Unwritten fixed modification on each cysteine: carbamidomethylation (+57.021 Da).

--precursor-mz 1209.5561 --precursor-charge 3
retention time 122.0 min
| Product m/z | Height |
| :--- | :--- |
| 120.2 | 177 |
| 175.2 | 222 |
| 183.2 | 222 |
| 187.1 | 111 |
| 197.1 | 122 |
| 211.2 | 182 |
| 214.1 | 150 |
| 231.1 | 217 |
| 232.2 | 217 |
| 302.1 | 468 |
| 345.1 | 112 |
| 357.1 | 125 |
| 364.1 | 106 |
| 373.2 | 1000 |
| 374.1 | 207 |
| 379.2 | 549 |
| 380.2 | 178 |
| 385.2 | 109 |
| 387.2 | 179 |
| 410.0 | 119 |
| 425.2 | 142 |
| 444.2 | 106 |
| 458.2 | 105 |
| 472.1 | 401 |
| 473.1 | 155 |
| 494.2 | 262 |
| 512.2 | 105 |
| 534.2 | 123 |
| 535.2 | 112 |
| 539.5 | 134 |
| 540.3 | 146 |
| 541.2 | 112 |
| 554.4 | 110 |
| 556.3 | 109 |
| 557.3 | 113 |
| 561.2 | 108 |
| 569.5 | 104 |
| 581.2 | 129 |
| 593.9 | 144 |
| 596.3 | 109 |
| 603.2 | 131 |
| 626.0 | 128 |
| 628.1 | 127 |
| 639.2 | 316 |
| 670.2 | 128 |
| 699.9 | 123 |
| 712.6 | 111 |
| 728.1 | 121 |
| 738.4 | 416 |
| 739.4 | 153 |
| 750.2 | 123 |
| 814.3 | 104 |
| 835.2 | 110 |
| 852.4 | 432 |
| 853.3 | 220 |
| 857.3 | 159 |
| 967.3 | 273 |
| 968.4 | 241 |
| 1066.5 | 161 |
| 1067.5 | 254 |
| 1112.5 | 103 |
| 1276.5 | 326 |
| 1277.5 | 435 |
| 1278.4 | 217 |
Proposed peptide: DDAAVYDLGNGTSIISTTDFFM[Oxidation]PIVDNPFDFGR (prob. 90%)
Modified residues: oxidation on M22
Molecular formula: C162H236N38O55S
Precursor error: -2.6 ppm
Share of listed intensity explained: 54%
Backbone bonds with an ion: 14 of 32
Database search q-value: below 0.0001
Precursor neutral mass: 3625.646 Da
Order not fixed by the main ion series: Y6-D7, L8-F21, P23-I24, V25-D26, P28-F29
Fragment ions:
120.2 → imm F
175.2 → y1
231.1 → b2
232.2 → y2
302.1 → b3
345.1 → a4
373.2 → b4
374.1 → b4 13C
379.2 → y3
380.2 → y3 13C
444.2 → a5
472.1 → b5
473.1 → b5 13C
494.2 → y4
639.2 → y11(2+)
712.6 → y12(2+)
738.4 → y6
739.4 → y6 13C
750.2 → b7
852.4 → y7
853.3 → y7 13C
967.3 → y8 or y16(2+)
1066.5 → y9
1276.5 → y11

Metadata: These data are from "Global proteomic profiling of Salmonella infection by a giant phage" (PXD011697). Taxon: Salmonella phage SPN3US. Recorded for this sample: material: cells; medium: M9CA medium with glucose. Digestion enzyme: trypsin. Note that the instrument was Orbitrap Fusion Lumos. Expect fragment mass errors of up to 0.5 m/z.